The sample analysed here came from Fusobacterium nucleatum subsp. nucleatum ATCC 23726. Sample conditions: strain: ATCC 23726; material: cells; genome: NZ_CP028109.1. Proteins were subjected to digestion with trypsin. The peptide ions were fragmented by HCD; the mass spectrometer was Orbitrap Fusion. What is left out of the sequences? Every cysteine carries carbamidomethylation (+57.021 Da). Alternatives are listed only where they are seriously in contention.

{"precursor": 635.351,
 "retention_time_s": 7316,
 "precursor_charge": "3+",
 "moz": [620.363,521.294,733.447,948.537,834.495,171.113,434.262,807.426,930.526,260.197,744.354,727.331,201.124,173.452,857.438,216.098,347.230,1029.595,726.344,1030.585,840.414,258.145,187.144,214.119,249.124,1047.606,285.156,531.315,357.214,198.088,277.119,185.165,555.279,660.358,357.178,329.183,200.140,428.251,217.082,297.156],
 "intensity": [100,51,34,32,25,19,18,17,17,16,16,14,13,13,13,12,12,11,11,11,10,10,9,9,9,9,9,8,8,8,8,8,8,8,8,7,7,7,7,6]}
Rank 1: LGNSEVSGIVNTIVSSSLK (prob. 99%)
Modifications: none
Theoretical neutral mass: 1903.0262 Da
Intensity explained: 82%
Cleavages seen: 12 of 18
From protein: DNA gyrase subunit B (gyrB, D5RE78)
Residues: 344-362
Ion assignments: 171.113 [b2], 198.088 [int. NT-H2O], 201.124 [int. SL], 214.119 [int. VN], 216.098 [int. NT], 217.082 [int. SE], 258.145 [int. SGI], 260.197 [y2], 285.156 [b3], 329.183 [int. NTI], 347.230 [y3], 357.214 [int. VSGI], 428.251 [int. IVNT], 434.262 [y4], 521.294 [y5], 620.363 [y6], 726.344 [b8-H2O], 727.331 [b8-NH3], 733.447 [y7], 744.354 [b8], 834.495 [y8], 840.414 [b9-NH3], 857.438 [b9], 930.526 [y9-H2O], 948.537 [y9], 1029.595 [y10-H2O], 1030.585 [y10-NH3], 1047.606 [y10]